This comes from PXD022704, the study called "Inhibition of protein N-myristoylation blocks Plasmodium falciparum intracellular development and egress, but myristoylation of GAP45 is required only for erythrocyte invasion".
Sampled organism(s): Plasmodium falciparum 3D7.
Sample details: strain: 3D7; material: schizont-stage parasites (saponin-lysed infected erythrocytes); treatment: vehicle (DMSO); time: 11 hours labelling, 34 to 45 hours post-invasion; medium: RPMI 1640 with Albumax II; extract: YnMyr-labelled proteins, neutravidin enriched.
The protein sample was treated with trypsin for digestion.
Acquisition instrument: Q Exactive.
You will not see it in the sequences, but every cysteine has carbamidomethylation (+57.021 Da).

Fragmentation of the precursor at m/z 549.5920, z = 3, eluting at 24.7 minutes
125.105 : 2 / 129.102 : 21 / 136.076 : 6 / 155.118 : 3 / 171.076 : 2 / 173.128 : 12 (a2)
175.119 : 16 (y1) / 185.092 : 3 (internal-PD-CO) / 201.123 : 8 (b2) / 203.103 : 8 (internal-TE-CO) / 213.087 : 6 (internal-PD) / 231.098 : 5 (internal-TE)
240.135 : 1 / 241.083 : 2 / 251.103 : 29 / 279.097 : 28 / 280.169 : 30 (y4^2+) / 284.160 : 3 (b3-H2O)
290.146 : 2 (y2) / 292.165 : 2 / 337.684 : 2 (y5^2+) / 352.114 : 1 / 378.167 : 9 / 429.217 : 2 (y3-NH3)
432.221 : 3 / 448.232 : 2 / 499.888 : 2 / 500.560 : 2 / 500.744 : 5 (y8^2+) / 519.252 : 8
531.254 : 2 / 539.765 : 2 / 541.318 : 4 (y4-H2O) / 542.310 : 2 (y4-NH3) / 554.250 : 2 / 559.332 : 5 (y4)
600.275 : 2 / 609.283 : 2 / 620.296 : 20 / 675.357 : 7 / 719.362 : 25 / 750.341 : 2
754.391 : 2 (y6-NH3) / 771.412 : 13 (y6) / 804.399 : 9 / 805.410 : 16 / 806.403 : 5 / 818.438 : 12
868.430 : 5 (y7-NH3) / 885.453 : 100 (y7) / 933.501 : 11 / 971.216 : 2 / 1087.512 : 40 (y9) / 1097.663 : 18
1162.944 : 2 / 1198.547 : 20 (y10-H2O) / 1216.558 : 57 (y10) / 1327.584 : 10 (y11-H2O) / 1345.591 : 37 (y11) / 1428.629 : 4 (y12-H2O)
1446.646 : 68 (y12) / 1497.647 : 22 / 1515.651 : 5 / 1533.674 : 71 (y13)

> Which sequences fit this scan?
LSTEESDNPDLRDR - 0.99
Likely co-fragmented peptide: DYVVTSGGGGGK/2 at m/z 548.77, with b2 279.097, b3 378.167, y6 432.221, y7 519.252, y8 620.296, y10 818.438